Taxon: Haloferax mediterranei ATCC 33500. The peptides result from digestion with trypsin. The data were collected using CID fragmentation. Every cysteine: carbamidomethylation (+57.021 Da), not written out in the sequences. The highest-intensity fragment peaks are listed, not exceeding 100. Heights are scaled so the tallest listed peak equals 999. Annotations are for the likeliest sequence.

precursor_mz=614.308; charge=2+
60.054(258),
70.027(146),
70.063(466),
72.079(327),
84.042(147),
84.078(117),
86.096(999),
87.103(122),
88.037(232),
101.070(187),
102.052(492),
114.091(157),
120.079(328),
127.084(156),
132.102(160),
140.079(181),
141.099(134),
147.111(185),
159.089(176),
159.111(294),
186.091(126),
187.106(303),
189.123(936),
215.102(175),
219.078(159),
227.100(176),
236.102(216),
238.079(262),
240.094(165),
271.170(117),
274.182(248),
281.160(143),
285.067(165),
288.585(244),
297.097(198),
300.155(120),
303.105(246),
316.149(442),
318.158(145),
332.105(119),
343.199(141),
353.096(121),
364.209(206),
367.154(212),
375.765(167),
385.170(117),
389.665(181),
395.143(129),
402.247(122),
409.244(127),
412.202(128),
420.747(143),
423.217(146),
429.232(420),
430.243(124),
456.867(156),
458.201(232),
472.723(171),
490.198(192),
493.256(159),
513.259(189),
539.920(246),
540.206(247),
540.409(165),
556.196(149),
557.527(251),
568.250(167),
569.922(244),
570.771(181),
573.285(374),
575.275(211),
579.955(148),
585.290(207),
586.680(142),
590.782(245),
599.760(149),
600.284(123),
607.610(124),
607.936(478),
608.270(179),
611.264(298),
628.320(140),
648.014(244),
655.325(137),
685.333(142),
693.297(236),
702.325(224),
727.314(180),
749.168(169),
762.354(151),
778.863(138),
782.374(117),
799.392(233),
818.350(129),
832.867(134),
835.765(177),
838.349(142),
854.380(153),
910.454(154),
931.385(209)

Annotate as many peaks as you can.
y1 = 132.10; y2 = 189.12; y6 = 573.29; y7 = 702.33; y8 = 799.39; b2 = 187.11; b3 = 316.15; b4 = 429.23; b6 = 655.33; b9 = 910.45; y1-H2O = 114.09; y3-H2O = 300.16; a2 = 159.11; int EPSA = 385.17; int PEPSAE = 611.26; imm. P = 70.06; imm. V = 72.08; imm. L/I = 86.10

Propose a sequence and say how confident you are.
SVELPEPSAEGI - very strong

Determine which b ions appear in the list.
b2, b3, b4, b6 and b9.

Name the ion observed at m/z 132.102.
The annotation at m/z 132.102 is y1, which stands for the last residue (I), charge 1+.

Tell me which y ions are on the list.
y1, y2, y6, y7 and y8.